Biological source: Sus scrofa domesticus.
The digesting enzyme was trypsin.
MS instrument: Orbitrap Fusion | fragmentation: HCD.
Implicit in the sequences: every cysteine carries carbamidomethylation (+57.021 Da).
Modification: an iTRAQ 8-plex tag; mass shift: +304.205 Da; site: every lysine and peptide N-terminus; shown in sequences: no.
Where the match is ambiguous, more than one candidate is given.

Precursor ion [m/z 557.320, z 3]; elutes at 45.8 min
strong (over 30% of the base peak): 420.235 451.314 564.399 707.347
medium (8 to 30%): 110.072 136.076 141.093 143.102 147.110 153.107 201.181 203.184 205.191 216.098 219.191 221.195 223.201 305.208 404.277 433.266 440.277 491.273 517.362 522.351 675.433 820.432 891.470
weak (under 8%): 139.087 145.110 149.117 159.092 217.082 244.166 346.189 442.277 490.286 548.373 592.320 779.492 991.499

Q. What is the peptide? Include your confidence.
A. N[Deamidated]ATDIASQIK
Reliability: 0.99
Also possible: n/a

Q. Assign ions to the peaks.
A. int SQ 216.098, int TD 217.082, b1+ 420.235, y1+ 451.314, b2+ 491.273, y2+ 564.399, b3+ 592.320, y3-NH3+ 675.433, b4+ 707.347, y4+ 779.492, b5+ 820.432, b6+ 891.470

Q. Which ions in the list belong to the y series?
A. y1, y2 and y4.